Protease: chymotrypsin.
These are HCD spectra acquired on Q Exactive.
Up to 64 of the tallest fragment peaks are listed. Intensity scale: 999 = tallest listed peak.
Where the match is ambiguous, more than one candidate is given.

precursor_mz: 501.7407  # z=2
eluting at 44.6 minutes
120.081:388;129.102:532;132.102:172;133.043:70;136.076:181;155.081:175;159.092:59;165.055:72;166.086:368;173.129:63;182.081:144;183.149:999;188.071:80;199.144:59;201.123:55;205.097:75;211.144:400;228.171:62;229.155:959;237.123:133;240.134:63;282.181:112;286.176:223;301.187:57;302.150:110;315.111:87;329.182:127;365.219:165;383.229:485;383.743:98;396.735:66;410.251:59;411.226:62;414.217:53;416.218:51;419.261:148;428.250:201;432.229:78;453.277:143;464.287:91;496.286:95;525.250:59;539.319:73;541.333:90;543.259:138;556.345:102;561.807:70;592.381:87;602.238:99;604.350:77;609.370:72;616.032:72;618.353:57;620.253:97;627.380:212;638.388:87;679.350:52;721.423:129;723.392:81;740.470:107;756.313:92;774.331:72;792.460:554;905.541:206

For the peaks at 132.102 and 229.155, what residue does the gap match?
The residue mass of proline (P) is 97.053, which matches the gap of 97.053.

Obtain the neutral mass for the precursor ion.
It comes to 1001.467 Da, via (m/z − 1.00728) × 2.

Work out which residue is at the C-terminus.
L/I (leucine or isoleucine).

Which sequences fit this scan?
- MGTGLC[Carbamidomethyl]PGPL 99%

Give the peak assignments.
y1 = 132.102, imm C(cam) = 133.043, y2-H2O = 211.144, y2 = 229.155, y3 = 286.176, int. C[Carbamidomethyl]PG = 315.111, int. GTGL = 329.182, y4-H2O = 365.219, y4 = 383.229, y5 = 543.259, b6-H2O = 602.238, b6 = 620.253, b8-H2O = 756.313, b8 = 774.331

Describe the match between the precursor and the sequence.
Against the calculated m/z of 501.7410, the error is -0.6 ppm.

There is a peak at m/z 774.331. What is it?
m/z 774.331: b8, the first 8 residues (MGTGLCPG), charge 1+.

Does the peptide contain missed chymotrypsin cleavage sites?
1 in total, after L5.

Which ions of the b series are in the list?
b6 and b8.